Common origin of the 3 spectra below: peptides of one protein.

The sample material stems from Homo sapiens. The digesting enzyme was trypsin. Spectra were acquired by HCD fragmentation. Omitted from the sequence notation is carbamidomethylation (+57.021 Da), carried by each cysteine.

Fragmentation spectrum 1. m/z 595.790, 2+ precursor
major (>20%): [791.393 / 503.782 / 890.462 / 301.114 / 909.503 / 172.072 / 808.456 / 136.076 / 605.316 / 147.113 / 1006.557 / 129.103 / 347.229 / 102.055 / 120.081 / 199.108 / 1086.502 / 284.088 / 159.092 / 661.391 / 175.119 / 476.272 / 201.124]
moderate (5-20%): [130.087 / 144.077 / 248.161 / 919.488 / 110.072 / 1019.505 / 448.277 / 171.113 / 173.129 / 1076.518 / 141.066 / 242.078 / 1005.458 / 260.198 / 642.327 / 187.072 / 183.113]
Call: NGQ(deam)VWEESLK 99%
Fragment ions: {"Imm-E": 102.06, "y1-H2O": 129.10, "y1-NH3": 130.09, "a2": 144.08, "y1": 147.11, "Imm-W": 159.09, "b2": 172.07, "internal SL-CO": 173.13, "internal SL-H2O": 183.11, "internal GQ(deam)": 187.07, "internal SL": 201.12, "y2": 260.20, "b3-NH3": 284.09, "b3": 301.11, "y3": 347.23, "y4": 476.27, "y5": 605.32, "y6": 791.39, "y7": 890.46, "y8": 1019.51, "y9": 1076.52}

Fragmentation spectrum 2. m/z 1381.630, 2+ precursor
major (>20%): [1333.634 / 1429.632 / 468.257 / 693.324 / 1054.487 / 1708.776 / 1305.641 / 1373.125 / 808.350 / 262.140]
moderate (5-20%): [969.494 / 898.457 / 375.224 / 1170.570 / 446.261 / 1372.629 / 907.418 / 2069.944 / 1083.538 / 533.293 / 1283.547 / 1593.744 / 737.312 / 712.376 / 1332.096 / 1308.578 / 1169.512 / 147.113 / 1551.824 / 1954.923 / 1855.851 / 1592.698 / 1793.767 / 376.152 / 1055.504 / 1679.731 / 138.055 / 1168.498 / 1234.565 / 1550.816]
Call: VPRDPFWANSYPYDFVDCSAIDK 99%
Fragment ions: {"y1": 147.11, "y2": 262.14, "y3": 375.22, "internal PYD": 376.15, "y4": 446.26, "b4": 468.26, "y5": 533.29, "y6": 693.32, "b6": 712.38, "internal PYDFVD": 737.31, "y7": 808.35, "b7": 898.46, "y8": 907.42, "b8": 969.49, "y9": 1054.49, "b9": 1083.54, "y10": 1169.51, "b10": 1170.57, "a11": 1305.64, "b22²⁺": 1308.58, "y22²⁺": 1332.10, "b11": 1333.63, "precursor-H2O²⁺": 1372.63, "precursor-NH3²⁺": 1373.13, "y12": 1429.63, "y13": 1592.70, "b13": 1593.74, "y14": 1679.73, "b14": 1708.78, "y15": 1793.77, "b15": 1855.85, "b16": 1954.92, "b17": 2069.94}

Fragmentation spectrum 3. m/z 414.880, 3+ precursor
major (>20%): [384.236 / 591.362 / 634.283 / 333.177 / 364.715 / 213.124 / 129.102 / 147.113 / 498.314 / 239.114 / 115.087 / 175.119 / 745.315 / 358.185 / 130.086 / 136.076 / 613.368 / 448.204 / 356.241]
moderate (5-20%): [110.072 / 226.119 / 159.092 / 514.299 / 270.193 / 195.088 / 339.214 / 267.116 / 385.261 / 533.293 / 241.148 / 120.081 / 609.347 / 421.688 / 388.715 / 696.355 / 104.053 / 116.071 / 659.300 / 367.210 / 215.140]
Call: RLNPQWDGEK 99%
Fragment ions: {"y1-H2O": 129.10, "y1-NH3": 130.09, "y1": 147.11, "Imm-W": 159.09, "internal PQ": 226.12, "b4²⁺": 241.15, "b2": 270.19, "y3": 333.18, "a3": 356.24, "b3-NH3": 367.21, "b3": 384.24, "y7-NH3²⁺": 421.69, "y4": 448.20, "b5": 609.35, "y5": 634.28, "y6-NH3": 745.32}

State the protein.
Lactoperoxidase (LPO, P22079).

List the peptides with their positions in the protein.
NGQVWEESLK (87-96), RLNPQWDGEK (399-408), VPRDPFWANSYPYDFVDCSAIDK (679-701).

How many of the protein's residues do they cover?
The covered part amounts to 43 of 712 residues (6%).